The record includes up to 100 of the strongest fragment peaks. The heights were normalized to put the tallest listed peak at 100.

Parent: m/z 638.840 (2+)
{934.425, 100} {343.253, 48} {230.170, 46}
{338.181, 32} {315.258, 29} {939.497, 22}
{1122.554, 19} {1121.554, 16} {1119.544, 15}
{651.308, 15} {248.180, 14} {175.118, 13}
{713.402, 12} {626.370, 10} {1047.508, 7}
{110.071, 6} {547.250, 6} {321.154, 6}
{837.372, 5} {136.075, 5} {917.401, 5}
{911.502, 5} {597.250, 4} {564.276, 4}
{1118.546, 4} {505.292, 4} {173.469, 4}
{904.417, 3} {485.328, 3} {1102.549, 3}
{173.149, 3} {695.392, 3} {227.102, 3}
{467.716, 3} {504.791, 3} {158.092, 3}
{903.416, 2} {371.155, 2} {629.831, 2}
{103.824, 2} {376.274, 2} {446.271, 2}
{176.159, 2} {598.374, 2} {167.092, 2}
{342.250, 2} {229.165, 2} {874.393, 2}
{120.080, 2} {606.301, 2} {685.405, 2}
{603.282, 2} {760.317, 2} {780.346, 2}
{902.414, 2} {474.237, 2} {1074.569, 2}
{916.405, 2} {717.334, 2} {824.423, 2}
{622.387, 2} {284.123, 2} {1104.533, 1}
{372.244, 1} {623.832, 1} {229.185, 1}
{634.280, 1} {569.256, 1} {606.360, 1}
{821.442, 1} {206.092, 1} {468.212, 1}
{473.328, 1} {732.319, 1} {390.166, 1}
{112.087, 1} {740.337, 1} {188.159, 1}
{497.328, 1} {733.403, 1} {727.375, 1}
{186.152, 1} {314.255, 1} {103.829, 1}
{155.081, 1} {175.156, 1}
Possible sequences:
1) [+229.1629]-LPGESPEYR, 0.99
Modifications: a TMT 6/10/11-plex tag on the N-terminus
Elemental formula: C54[13C]4H90N13[15N]O18
Cleavages seen: 7 of 8
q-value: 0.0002
Source protein: AMP-dependent synthetase/ligase domain-containing protein (CTHT_0028540, G0S7R4)
Species: Chaetomium thermophilum
Order taken from the database: P6-E7
Fragment assignments:
y8: 934.425
b1: 343.253
tag ion: 230.170
y2: 338.181
a1: 315.258
b7: 939.497
y5: 651.308
y1: 175.118
b5: 713.402
b4: 626.370
y4-NH3: 547.250
y2-NH3: 321.154
y7: 837.372
Y immonium: 136.075
y8-NH3: 917.401
a7: 911.502
int. PGESPE: 597.250
y4: 564.276
b5-H2O: 695.392
int. PE: 227.102
y8^2: 467.716
y1-NH3: 158.092
int. PGES: 371.155
parent-H2O^2: 629.831
a4: 598.374
a5: 685.405
y6: 780.346
int. PGE: 284.123
y5-NH3: 634.280
int. PEY: 390.166
R-NH3 immonium: 112.087
b3: 497.328
int. PG: 155.081

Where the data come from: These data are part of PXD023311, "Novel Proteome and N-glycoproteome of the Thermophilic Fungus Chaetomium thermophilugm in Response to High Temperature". Sample origin: Thermochaetoides thermophila. Experimental condition: strain: CGMCC 3.17990; material: mycelium; medium: CCM medium; time: 3 days growth; temperature: 30, 50 and 55 °C mixed in one TMT set; fraction: 9. Cleaved with trypsin. The instrument was Q Exactive Plus, and the fragmentation method was HCD.